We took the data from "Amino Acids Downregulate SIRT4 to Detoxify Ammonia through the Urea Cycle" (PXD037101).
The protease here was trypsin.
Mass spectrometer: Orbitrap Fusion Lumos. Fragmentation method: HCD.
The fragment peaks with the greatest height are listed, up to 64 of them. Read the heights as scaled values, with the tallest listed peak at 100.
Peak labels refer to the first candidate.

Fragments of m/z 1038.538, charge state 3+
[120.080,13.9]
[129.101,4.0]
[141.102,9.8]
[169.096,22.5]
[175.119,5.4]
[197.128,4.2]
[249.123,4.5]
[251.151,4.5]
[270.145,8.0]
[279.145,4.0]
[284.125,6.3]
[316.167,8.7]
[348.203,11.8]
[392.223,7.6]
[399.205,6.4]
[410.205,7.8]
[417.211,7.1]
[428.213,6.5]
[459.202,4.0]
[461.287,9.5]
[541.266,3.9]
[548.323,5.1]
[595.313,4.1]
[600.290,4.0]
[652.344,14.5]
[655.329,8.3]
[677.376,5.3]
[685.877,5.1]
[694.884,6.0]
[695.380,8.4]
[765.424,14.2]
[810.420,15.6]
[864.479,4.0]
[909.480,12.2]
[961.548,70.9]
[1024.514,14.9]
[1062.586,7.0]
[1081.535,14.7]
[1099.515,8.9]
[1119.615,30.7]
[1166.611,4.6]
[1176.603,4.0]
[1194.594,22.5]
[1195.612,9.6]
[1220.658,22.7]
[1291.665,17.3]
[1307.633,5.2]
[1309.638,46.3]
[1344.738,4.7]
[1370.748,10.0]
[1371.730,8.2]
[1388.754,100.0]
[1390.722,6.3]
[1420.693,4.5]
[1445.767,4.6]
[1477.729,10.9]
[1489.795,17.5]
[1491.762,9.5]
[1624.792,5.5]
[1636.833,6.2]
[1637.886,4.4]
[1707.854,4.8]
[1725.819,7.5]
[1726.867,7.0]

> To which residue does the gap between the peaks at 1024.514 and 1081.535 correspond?
The difference is 57.021, which corresponds to glycine (G), residue mass 57.021.

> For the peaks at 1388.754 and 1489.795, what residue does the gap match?
Spacing 101.041 -> threonine (T), residue mass 101.048.

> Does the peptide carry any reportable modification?
No, there is none to report.

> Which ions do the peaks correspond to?
175.119 (y1); 595.313 (y5); 652.344 (y6); 765.424 (y7); 864.479 (y8); 961.548 (y9); 1062.586 (y10); 1119.615 (y11); 1220.658 (y12); 1388.754 (y14); 694.884 (y14++); 1489.795 (y15); 348.203 (b3); 461.287 (b4); 548.323 (b5); 695.380 (b6); 810.420 (b7); 909.480 (b8); 1024.514 (b9); 1081.535 (b10); 541.266 (b10++); 1194.594 (b11); 1309.638 (b12); 655.329 (b12++); 1477.729 (b14); 1624.792 (b15); 1725.819 (b16); 1370.748 (y14-H2O); 1371.730 (y14-NH3); 685.877 (y14-H2O++); 677.376 (b6-H2O); 1176.603 (b11-H2O); 1707.854 (b16-H2O); 1166.611 (a11); 141.102 (internal-PA-CO); 169.096 (internal-PA); 197.128 (internal-PV); 249.123 (internal-FT); 251.151 (internal-IH); 270.145 (internal-TPA); 284.125 (internal-DPA); 316.167 (internal-PAF); 417.211 (internal-PAFT); 428.213 (internal-PATGT); 120.080 (immonium F)

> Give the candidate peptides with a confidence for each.
1) PIHLSFDVDGLDPAFTPATGTPVLGGLSYR [secure, 99%]

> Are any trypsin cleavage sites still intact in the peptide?
None were missed.

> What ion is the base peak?
The peak at m/z 1388.754 is assigned to y14, which represents the last 14 residues (PATGTPVLGGLSYR), charge 1+.